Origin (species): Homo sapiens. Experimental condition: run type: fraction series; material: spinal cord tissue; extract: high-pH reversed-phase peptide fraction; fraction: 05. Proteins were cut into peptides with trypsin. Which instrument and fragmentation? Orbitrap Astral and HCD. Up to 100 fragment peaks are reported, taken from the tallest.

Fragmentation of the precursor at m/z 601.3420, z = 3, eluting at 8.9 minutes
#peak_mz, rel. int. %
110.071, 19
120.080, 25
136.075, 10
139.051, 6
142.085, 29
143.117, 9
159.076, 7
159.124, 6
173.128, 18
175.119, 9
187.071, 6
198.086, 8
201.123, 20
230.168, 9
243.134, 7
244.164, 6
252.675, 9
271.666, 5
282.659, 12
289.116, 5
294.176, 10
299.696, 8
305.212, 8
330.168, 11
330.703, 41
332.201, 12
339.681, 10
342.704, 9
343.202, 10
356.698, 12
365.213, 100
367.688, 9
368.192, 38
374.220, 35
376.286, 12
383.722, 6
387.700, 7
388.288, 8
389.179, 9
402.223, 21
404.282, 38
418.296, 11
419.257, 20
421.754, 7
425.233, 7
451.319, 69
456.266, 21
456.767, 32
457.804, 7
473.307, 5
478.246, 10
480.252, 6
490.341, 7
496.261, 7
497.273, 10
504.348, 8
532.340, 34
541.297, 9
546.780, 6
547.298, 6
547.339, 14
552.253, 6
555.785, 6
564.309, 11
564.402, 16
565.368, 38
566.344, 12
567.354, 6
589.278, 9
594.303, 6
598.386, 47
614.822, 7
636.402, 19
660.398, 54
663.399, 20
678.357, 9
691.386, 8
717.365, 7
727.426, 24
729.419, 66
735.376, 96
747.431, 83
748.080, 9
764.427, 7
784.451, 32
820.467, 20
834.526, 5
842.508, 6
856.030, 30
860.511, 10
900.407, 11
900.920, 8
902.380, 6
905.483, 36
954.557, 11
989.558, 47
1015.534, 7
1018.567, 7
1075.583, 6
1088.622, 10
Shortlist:
1. [TMTpro]-VC[Carbamidomethyl]NGIGIGEFK[TMTpro] (99%)
Intensity explained: 26%
Bonds covered: 10 of 10
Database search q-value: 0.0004
Source protein: Epidermal growth factor receptor (EGFR, P00533)
Species: Homo sapiens
Measured neutral mass: 1801.004 Da
Matched peaks:
ion	m/z
F immonium	120.080
y2^2+	299.696
cleaved tag	305.212
a1	376.286
y4-18^2+	383.722
b1	404.282
y1	451.319
b2	564.309
y2	598.386
b3	678.357
b4-18	717.365
y3	727.426
b4	735.376
y4	784.451
b6	905.483
y6	954.557
b7	1018.567
b8	1075.583